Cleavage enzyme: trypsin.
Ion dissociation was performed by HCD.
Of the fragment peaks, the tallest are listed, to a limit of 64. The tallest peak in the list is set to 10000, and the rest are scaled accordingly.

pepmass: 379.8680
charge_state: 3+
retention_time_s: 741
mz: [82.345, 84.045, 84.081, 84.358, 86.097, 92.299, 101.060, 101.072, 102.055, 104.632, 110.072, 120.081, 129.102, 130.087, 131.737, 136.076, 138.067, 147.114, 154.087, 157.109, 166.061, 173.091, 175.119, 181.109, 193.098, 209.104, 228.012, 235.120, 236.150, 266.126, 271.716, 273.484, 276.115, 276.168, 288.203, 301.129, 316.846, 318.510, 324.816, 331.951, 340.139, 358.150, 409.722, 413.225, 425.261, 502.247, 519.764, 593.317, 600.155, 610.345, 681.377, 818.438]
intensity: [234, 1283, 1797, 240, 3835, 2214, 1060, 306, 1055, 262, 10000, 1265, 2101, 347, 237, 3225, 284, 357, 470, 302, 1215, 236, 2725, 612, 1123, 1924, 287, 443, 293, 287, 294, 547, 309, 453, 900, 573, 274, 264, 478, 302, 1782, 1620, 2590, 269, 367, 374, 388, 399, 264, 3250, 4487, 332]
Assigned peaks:
m/z 84.045: imm. Q-NH3
m/z 86.097: imm. L/I
m/z 101.072: imm. Q
m/z 110.072: imm. H
m/z 129.102: a2
m/z 136.076: imm. Y
m/z 157.109: y1-H2O
m/z 175.119: y1
m/z 181.109: internal HA-CO
m/z 209.104: internal HA
m/z 266.126: internal QH
m/z 273.484: y7³⁺
m/z 288.203: y2
m/z 301.129: internal YH
m/z 358.150: internal GYH
m/z 409.722: y7²⁺
m/z 425.261: y3
m/z 519.764: y9²⁺
m/z 593.317: y5-NH3
m/z 610.345: y5
m/z 681.377: y6
m/z 818.438: y7
Leading candidate: VGYHAGQHIR (very strong)
Modifications: none
Chemical formula: C50H76N18O13
Calculated monoisotopic mass: 1136.5839 Da
Bond coverage: 7 of 9
Order not shown by the fragments: G2-Y3, G6-Q7